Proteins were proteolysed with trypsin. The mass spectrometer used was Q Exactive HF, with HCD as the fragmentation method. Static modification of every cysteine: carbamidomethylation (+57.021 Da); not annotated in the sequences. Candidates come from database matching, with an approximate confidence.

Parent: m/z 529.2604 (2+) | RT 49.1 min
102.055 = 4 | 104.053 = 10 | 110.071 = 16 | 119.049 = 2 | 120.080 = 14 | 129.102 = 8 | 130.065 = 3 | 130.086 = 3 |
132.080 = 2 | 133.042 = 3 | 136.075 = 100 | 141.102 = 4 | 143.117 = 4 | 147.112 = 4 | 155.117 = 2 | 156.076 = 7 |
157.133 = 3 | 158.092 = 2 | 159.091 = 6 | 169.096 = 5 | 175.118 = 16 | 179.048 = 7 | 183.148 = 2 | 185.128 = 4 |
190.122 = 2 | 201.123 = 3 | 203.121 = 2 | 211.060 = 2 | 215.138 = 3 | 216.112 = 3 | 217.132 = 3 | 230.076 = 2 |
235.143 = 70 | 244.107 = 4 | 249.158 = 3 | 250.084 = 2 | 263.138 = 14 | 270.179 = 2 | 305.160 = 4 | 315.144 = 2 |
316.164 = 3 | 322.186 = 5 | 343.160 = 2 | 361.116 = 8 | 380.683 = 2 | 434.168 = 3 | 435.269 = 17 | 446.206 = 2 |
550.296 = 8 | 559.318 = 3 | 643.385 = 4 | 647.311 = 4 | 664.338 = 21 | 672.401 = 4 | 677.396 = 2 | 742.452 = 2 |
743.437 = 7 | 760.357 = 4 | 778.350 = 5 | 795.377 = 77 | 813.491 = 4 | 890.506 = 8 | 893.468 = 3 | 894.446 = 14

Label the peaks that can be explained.
104.053 [M immonium] | 120.080 [F immonium] | 136.075 [Y immonium] | 158.092 [y1-17] | 175.118 [y1] | 230.076 [int. ND] | 235.143 [a2] | 263.138 [b2] | 305.160 [y2-17] | 322.186 [y2] | 343.160 [int. NDI] | 361.116 [int. MND] | 435.269 [y3] | 550.296 [y4] | 647.311 [y5-17] | 664.338 [y5] | 778.350 [y6-17] | 795.377 [y6] | 894.446 [y7]

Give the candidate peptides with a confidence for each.
YVMNDIFR
ID confidence: 99%

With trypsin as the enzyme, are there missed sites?
Zero.

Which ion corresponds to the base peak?
You are looking at Y immonium at m/z 136.075, which corresponds to the immonium ion of tyrosine.

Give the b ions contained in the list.
b2.

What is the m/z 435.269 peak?
At m/z 435.269: y3, corresponding to the last 3 residues (IFR), charge 1+.